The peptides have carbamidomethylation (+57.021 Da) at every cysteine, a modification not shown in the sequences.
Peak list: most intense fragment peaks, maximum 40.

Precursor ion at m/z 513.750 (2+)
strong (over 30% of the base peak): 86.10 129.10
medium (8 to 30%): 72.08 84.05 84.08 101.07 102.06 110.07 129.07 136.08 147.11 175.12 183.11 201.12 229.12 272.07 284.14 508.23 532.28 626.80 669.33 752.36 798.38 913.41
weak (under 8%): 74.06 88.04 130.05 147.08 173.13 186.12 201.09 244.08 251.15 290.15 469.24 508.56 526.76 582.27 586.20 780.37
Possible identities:
1) LDESNALHQ 0.99
Monoisotopic mass: 1025.4778 Da; Explained intensity: 55%; Bonds covered: 5 of 8; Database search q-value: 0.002
Peak identities: 147.08 [y1] | 284.14 [y2] | 669.33 [y6] | 798.38 [y7] | 913.41 [y8] | 229.12 [b2] | 129.07 [y1-H2O] | 130.05 [y1-NH3] | 780.37 [y7-H2O] | 201.12 [a2] | 251.15 [int LH] | 84.05 [immonium E-H2O] | 86.10 [immonium L/I] | 88.04 [immonium D] | 101.07 [immonium Q] | 102.06 [immonium E] | 110.07 [immonium H]

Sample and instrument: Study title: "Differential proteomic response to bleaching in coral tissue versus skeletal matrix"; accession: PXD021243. Sample conditions: organism: Montipora capitata; material: skeletal matrix; treatment: non-bleached. The digestion used trypsin. MS/MS on Q Exactive, fragmentation by HCD.